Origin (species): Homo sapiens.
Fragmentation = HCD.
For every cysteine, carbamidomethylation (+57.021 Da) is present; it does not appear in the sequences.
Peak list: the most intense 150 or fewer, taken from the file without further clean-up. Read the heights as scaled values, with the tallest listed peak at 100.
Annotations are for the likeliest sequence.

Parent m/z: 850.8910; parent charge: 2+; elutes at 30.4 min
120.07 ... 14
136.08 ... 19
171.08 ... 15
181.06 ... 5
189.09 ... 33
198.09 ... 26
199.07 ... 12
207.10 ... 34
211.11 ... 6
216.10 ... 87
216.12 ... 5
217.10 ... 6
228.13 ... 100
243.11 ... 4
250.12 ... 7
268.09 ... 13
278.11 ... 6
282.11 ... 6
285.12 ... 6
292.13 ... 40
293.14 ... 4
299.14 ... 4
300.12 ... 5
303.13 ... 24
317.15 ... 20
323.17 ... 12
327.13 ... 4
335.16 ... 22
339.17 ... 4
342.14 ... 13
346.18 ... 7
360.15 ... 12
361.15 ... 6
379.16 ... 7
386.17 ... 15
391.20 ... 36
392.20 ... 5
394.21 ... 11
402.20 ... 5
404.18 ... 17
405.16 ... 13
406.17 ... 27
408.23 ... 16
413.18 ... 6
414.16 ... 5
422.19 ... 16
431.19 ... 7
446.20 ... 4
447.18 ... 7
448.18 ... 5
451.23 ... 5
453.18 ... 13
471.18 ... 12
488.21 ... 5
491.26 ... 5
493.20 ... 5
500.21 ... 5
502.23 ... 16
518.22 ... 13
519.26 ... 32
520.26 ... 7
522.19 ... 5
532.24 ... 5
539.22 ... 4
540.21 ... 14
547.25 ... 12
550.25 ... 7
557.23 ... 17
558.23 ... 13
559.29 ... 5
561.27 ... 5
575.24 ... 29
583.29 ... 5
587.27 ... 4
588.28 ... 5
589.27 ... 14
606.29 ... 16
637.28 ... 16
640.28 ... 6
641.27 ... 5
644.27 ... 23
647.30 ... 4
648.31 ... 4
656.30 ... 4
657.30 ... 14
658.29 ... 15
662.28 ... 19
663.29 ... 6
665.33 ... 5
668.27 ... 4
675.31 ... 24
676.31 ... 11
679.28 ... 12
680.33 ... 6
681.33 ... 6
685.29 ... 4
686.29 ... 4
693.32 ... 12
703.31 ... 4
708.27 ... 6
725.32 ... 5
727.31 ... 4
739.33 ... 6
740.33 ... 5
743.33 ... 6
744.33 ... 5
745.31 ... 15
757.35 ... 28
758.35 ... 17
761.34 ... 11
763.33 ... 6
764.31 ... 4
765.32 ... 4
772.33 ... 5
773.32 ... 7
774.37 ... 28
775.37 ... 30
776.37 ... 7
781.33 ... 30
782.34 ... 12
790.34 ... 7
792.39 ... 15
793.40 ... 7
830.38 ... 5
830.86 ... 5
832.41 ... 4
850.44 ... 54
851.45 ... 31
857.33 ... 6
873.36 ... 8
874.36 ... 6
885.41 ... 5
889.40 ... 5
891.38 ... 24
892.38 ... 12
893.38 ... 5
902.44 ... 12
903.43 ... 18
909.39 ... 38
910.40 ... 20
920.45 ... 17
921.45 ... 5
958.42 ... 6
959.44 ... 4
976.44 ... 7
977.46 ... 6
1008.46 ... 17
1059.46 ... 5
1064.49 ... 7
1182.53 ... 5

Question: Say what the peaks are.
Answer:
120.07,y1
207.10,y2
335.16,y3
422.19,y4
550.25,y5
637.28,y6
781.33,y8
909.39,y9
1008.46,y10
1182.53,y12
228.13,b2
391.20,b3
519.26,b4
606.29,b5
693.32,b6
792.39,b7
920.45,b8
977.46,b9
189.09,y2-H2O
317.15,y3-H2O
404.18,y4-H2O
405.16,y4-NH3
532.24,y5-H2O
763.33,y8-H2O
764.31,y8-NH3
891.38,y9-H2O
211.11,b2-NH3
502.23,b4-NH3
588.28,b5-H2O
589.27,b5-NH3
675.31,b6-H2O
774.37,b7-H2O
775.37,b7-NH3
902.44,b8-H2O
903.43,b8-NH3
491.26,a4
665.33,a6
198.09,int. QS-H2O
216.10,int. QS
250.12,int. NY-CO
278.11,int. NY
285.12,int. QSS-H2O
292.13,int. YQ
303.13,int. QSS
360.15,int. QGSS
361.15,int. YQS-H2O
379.16,int. YQS
402.20,int. QSSV
406.17,int. NYQ
431.19,int. SQSQ
493.20,int. NYQS
136.08,imm. Y
217.10,int. QS isotope
392.20,b3 isotope
520.26,b4 isotope
776.37,b7-NH3 isotope
782.34,y8 isotope
793.40,b7 isotope
892.38,y9-H2O isotope
893.38,y9-H2O 2nd isotope
910.40,y9 isotope
921.45,b8 isotope

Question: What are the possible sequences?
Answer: LNYQSSVQGSSQSQST [confident]

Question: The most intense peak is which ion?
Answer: Peak at m/z 228.13, assigned b2: the first 2 residues (LN), charge 1+.

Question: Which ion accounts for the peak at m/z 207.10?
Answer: The identity of the m/z 207.10 peak is y2: the last 2 residues (ST), charge 1+.